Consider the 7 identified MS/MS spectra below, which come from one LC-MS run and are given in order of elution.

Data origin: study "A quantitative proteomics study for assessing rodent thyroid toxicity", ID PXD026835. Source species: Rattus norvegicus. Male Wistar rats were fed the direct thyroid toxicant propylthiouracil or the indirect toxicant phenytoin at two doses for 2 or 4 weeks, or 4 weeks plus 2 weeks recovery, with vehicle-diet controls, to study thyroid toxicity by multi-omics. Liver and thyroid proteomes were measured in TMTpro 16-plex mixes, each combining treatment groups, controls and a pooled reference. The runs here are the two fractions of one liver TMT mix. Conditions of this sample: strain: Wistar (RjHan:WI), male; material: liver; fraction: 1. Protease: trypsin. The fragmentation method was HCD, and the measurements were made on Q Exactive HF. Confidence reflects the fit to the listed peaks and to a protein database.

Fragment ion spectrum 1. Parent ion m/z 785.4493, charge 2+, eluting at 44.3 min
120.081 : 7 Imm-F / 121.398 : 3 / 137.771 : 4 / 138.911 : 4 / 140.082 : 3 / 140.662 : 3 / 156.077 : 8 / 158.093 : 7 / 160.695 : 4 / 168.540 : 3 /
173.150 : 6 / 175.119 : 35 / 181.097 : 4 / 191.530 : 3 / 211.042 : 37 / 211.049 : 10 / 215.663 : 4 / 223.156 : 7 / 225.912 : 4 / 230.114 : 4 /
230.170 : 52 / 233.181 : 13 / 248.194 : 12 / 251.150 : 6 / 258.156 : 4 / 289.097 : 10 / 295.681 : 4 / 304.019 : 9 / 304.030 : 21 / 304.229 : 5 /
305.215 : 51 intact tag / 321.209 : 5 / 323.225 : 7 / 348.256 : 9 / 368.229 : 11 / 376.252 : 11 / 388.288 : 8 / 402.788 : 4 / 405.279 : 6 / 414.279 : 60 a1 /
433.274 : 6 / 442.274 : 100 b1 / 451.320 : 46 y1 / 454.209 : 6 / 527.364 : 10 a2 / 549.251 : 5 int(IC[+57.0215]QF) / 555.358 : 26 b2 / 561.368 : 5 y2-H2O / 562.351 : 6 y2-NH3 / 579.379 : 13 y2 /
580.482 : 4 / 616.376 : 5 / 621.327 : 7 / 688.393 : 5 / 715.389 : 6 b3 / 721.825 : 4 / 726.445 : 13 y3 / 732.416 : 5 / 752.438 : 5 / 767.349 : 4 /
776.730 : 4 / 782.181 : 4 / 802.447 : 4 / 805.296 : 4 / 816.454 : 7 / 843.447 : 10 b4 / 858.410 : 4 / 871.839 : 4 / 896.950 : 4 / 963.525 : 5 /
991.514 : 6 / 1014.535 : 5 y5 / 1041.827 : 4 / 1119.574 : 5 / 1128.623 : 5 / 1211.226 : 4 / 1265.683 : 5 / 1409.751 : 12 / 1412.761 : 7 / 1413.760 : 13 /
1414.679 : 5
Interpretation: [+304.2071]-HIC[+57.0215]QFQK[+304.2071] with an M+1 precursor [almost certain, 99%]
PTMs: a TMTpro tag on the N-terminus, carbamidomethylation on C3 and a TMTpro tag on K7 | Theoretical neutral mass: 1567.8790 Da | Bonds covered: 6 of 6 | Taxon: Rattus norvegicus | Stretches of unproven order: none

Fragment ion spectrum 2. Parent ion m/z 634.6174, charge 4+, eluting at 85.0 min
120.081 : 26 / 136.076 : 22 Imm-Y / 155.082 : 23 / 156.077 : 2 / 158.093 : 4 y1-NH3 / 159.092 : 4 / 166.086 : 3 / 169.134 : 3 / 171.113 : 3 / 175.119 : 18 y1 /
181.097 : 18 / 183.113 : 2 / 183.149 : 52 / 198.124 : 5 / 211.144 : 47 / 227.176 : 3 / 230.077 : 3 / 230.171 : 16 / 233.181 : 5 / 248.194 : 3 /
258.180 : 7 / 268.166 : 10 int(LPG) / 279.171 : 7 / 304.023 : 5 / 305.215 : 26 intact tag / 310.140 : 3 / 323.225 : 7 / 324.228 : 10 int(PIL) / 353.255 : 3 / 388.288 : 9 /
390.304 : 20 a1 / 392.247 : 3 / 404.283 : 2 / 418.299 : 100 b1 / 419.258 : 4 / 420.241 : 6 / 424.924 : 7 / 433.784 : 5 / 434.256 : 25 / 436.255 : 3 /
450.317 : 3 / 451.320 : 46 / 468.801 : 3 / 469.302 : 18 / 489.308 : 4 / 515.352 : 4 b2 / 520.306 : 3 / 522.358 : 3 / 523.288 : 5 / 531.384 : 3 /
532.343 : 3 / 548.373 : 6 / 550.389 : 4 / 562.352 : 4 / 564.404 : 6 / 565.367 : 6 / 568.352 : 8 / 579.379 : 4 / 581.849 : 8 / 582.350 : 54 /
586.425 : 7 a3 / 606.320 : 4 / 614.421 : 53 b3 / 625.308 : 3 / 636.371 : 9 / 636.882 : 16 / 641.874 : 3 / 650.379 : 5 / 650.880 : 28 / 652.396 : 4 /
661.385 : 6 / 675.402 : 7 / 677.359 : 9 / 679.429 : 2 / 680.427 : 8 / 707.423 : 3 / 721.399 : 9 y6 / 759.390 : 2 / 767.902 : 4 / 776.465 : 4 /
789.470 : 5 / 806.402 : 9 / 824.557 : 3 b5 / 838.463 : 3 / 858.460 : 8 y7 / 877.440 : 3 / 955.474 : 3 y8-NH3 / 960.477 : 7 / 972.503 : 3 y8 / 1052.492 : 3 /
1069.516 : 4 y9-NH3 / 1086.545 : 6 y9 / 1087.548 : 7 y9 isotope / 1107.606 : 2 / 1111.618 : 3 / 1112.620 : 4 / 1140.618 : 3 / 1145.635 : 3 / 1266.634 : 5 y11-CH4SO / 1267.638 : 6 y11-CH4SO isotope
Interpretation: [+304.2071]-IPVPILPGLPM[+15.9949]NNHGNYIVR with an M+1 precursor [highly likely, 85%]
PTMs: a TMTpro tag on the N-terminus and oxidation on M11 | Theoretical neutral mass: 2533.4164 Da | Bonds covered: 9 of 19 | Taxon: Rattus norvegicus | Stretches of unproven order: P4-I5, L6-M11, G15-V19

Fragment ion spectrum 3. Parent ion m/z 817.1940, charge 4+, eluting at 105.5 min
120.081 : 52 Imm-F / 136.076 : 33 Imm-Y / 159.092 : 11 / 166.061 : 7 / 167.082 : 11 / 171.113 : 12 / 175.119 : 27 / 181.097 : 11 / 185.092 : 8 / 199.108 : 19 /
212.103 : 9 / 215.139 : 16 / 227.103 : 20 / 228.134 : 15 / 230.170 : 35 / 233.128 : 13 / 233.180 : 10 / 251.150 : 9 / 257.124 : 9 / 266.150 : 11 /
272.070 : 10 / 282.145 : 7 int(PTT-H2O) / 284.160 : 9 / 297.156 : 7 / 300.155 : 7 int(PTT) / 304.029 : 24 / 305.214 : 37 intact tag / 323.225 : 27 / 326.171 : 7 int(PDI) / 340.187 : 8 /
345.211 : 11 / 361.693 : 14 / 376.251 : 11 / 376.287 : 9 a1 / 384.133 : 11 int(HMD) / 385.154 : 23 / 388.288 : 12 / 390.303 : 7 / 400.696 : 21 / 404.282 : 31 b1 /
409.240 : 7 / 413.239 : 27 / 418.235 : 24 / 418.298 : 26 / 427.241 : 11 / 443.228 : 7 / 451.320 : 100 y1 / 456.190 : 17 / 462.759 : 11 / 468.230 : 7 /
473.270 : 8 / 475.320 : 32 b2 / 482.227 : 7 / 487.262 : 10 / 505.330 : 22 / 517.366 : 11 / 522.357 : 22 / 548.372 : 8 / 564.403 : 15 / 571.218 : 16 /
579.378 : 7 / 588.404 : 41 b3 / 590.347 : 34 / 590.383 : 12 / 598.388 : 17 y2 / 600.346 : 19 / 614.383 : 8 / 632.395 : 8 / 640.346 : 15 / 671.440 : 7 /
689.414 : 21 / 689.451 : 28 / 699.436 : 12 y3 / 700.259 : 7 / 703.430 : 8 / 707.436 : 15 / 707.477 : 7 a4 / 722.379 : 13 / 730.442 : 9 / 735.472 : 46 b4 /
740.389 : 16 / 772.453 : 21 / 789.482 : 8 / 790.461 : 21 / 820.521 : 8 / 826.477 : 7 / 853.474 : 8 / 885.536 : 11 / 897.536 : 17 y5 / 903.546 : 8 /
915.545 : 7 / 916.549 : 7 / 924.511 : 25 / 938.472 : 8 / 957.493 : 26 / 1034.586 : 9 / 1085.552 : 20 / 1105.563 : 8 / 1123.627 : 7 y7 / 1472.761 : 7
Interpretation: [+304.2071]-VALFPYLSVHMDPDIHPEPTTFK[+304.2071] with an M+3 precursor [highly likely, 90%]
PTMs: a TMTpro tag on the N-terminus and a TMTpro tag on K23 | Theoretical neutral mass: 3261.7393 Da | Bonds covered: 9 of 22 | Stretches of unproven order: P5-H16, P17-E18, P19-T20

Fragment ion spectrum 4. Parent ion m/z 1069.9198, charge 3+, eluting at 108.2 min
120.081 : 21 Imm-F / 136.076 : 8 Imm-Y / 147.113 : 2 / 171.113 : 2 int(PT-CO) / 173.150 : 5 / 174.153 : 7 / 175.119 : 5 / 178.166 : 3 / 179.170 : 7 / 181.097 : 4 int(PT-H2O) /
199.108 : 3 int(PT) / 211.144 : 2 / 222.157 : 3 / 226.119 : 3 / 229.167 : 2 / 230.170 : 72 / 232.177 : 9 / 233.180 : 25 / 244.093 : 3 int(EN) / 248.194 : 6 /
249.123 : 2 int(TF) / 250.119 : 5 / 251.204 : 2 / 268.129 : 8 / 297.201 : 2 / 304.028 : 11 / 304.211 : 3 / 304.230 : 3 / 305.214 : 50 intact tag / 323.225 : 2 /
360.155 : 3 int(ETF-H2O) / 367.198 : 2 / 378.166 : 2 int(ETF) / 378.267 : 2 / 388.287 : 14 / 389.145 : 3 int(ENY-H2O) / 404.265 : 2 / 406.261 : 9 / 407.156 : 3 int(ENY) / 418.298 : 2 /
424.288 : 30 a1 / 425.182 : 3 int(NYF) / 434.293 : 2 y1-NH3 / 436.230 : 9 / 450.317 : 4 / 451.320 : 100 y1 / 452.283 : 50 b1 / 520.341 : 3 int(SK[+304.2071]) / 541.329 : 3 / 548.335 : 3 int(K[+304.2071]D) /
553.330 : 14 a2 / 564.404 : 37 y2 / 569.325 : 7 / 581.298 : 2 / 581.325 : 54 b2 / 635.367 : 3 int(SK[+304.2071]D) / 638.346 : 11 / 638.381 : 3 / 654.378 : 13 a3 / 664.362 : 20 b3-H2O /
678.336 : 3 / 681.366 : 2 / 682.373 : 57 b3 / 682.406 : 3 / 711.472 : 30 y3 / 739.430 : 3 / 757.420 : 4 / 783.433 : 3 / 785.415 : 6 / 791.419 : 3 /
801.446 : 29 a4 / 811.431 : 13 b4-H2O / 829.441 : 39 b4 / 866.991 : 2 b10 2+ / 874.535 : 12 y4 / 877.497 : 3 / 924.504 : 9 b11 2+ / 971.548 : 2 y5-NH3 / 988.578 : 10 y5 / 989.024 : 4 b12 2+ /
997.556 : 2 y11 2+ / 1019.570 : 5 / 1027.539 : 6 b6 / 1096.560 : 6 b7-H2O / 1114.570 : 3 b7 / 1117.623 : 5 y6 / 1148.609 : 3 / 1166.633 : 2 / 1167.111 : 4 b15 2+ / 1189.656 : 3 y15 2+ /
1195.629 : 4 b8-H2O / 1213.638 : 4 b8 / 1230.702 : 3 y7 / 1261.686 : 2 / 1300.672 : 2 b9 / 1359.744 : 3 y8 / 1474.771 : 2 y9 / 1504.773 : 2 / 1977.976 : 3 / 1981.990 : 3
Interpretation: [+304.2071]-FETFPTSVSK[+304.2071]DELENYFIK[+304.2071] with an M+1 precursor [almost certain, 99%]
PTMs: a TMTpro tag on the N-terminus, a TMTpro tag on K10 and a TMTpro tag on K19 | Theoretical neutral mass: 3205.7369 Da | Bonds covered: 17 of 18 | Stretches of unproven order: P5-T6

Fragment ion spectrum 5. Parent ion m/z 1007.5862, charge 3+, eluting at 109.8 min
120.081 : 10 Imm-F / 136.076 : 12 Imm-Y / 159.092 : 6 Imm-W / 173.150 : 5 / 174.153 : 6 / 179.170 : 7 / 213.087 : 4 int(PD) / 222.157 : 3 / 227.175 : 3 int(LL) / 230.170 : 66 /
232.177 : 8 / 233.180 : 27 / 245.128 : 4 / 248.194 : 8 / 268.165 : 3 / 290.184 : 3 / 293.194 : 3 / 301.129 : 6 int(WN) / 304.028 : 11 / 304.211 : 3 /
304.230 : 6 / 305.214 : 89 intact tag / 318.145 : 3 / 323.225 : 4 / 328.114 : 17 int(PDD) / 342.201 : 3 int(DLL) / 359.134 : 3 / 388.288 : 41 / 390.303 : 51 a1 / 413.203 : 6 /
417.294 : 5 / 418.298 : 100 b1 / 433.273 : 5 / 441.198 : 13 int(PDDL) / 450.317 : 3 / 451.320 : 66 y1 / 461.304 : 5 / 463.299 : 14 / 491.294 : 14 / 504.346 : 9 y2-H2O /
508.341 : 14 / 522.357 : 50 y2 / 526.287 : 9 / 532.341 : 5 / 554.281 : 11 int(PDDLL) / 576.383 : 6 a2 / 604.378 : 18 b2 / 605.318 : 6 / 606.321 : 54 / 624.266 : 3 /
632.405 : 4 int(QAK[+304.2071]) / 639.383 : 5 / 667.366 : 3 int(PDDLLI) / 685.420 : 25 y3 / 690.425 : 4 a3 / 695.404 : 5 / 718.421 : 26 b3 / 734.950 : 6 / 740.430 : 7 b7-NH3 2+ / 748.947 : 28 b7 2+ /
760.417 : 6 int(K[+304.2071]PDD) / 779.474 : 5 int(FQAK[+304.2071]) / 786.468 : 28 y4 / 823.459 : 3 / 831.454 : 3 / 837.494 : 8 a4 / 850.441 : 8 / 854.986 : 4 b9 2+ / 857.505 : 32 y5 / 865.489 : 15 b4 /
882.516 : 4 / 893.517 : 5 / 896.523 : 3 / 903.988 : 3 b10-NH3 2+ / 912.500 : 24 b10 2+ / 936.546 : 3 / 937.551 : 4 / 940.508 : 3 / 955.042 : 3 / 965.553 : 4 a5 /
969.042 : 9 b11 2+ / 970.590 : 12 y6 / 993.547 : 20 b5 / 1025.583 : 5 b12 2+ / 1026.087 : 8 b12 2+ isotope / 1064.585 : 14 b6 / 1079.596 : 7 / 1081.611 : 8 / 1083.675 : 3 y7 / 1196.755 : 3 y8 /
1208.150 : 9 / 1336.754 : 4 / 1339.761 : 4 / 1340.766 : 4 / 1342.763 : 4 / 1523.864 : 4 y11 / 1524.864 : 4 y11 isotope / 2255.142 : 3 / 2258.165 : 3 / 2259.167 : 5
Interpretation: [+304.2071]-IWNFQAK[+304.2071]PDDLLIATYAK[+304.2071] with an M+1 precursor [almost certain, 99%]
PTMs: a TMTpro tag on the N-terminus, a TMTpro tag on K7 and a TMTpro tag on K18 | Theoretical neutral mass: 3018.7364 Da | Bonds covered: 16 of 17 | Stretches of unproven order: P8-D9

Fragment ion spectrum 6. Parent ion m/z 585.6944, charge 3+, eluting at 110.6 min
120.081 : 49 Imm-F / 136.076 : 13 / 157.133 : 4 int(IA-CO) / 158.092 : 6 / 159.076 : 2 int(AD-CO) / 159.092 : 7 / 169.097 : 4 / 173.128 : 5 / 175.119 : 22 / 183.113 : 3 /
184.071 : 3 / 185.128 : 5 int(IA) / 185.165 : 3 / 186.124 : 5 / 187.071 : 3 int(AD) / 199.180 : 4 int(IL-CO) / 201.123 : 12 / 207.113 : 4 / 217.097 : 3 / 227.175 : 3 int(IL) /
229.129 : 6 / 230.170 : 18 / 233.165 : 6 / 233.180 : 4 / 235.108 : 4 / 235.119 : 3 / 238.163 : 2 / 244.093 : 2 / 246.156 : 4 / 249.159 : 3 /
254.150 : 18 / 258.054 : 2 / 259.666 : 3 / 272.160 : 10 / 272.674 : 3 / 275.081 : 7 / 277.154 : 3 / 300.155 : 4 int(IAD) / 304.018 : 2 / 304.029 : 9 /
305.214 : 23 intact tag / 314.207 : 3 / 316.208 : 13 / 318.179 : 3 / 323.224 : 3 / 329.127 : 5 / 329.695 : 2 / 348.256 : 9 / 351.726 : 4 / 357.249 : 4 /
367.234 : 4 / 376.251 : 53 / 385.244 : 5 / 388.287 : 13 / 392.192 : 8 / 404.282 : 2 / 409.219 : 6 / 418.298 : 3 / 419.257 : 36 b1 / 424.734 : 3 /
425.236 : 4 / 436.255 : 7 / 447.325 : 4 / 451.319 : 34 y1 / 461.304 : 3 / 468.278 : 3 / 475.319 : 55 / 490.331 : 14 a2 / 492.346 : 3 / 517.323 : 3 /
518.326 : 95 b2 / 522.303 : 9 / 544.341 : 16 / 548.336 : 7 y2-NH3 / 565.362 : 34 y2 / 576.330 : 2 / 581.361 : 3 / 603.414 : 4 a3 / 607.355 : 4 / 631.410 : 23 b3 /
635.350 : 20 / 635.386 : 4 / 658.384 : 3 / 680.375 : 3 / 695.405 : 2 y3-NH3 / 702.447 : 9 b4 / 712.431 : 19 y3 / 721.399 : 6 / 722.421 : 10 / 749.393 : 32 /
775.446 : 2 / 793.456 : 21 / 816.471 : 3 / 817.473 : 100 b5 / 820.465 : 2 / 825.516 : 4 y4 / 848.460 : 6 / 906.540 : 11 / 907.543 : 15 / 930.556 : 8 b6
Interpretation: [+304.2071]-NVIADILFNK[+304.2071] [almost certain, 99%]
PTMs: a TMTpro tag on the N-terminus and a TMTpro tag on K10 | Theoretical neutral mass: 1754.0588 Da | Bonds covered: 9 of 9 | Taxon: Rattus norvegicus | Stretches of unproven order: none

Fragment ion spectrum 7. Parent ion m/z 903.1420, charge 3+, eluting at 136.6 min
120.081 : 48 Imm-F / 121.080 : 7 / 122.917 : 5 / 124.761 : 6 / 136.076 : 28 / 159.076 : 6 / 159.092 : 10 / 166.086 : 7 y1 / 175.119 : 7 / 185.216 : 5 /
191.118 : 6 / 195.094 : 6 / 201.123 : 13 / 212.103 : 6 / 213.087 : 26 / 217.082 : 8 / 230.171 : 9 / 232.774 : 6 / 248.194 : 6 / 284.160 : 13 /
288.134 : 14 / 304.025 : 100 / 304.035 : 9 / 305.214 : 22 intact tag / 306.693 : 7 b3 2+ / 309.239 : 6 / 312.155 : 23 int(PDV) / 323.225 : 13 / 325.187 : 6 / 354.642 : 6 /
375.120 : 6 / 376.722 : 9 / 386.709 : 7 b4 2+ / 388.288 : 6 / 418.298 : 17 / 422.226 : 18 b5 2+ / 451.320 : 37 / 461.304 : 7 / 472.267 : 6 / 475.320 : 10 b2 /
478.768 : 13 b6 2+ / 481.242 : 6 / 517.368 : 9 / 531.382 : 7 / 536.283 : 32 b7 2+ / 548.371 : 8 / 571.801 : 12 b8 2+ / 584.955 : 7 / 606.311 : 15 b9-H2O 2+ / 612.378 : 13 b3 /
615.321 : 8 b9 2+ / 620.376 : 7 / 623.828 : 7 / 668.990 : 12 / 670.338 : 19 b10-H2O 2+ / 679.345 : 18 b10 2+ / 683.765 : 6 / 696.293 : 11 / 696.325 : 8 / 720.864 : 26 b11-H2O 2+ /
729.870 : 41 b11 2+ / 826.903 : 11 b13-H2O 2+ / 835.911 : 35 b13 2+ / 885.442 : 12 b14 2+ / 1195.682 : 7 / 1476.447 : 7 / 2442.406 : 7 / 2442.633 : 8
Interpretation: [+304.2071]-GIHC[+57.0215]AIDASQTPDVVFASILAAF [almost certain, 98%]
PTMs: a TMTpro tag on the N-terminus and carbamidomethylation on C4 | Theoretical neutral mass: 2706.4012 Da | Bonds covered: 13 of 22 | Taxon: Rattus norvegicus | Stretches of unproven order: G1-I2, P12-D13, V15-A22